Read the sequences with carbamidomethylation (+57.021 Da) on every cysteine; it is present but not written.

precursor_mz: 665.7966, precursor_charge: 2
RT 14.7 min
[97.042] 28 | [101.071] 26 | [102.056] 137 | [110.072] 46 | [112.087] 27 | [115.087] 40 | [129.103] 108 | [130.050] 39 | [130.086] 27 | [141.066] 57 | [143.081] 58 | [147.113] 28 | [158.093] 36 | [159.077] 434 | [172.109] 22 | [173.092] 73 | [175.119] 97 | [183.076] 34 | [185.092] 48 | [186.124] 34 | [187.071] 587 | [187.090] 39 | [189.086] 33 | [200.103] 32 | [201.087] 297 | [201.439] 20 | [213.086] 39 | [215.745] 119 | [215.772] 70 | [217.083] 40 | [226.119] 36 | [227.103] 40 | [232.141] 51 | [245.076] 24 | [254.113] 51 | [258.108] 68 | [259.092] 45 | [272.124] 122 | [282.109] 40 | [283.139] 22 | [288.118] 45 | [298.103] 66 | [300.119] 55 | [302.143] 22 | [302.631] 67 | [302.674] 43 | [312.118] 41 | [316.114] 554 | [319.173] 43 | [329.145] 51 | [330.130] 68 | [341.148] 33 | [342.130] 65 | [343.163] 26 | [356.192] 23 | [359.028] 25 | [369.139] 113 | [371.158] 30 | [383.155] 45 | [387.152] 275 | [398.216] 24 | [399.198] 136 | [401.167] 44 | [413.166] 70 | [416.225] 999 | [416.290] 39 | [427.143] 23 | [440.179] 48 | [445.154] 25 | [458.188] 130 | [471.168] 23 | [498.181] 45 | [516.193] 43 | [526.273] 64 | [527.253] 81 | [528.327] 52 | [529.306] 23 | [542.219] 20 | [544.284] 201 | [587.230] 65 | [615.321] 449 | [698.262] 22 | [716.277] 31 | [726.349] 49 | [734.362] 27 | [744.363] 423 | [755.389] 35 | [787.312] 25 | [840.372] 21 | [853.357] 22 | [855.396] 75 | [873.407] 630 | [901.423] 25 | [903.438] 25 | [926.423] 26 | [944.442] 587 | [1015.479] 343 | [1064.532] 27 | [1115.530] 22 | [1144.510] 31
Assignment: DAEAAEEAQPSGR [secure]
Mods: none
Formula: C52H83N17O24
Monoisotopic mass: 1329.5797 Da
Mass error: -0.8 ppm
Bonds covered: 11 of 12
Protein match: Nicotinamide mononucleotide adenylyltransferase (EmuJ_001062300, A0A068YDQ0)
Fragment ions: [(101.071, "immonium Q"), (102.056, "immonium E"), (112.087, "immonium R-NH3"), (115.087, "int(AA-CO)"), (143.081, "int(AA)"), (158.093, "y1-NH3"), (159.077, "a2"), (172.109, "int(AQ-CO)"), (173.092, "int(AE-CO)"), (175.119, "y1"), (183.076, "int(AE-H2O)"), (185.092, "int(PS)"), (187.071, "b2"), (200.103, "int(AQ)"), (201.087, "int(AE)"), (226.119, "int(QP)"), (232.141, "y2"), (254.113, "int(AEA-H2O)"), (259.092, "int(EE)"), (272.124, "int(AEA)"), (288.118, "a3"), (298.103, "b3-H2O"), (302.143, "y3-NH3"), (312.118, "int(AEE-H2O)"), (316.114, "b3"), (319.173, "y3"), (329.145, "int(EAQ)"), (330.130, "int(AEE)"), (343.163, "int(AEAA)"), (369.139, "b4-H2O"), (387.152, "b4"), (398.216, "y4-H2O"), (399.198, "y4-NH3"), (401.167, "int(EAAE)"), (416.225, "y4"), (440.179, "b5-H2O"), (458.188, "b5"), (526.273, "y5-H2O"), (527.253, "y5-NH3"), (544.284, "y5"), (587.230, "b6"), (615.321, "y6"), (698.262, "b7-H2O"), (716.277, "b7"), (726.349, "y7-H2O"), (744.363, "y7"), (787.312, "b8"), (855.396, "y8-H2O"), (873.407, "y8"), (944.442, "y9"), (1015.479, "y10")]

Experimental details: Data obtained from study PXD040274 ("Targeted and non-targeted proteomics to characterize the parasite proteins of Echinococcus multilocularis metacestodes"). In terms of species, the sample is from Echinococcus multilocularis. Recorded for this sample: material: metacestode vesicle tissue; method: nanoLC C18, Q Exactive, data-dependent label-free. The sample was digested using trypsin. Which fragmentation method? HCD.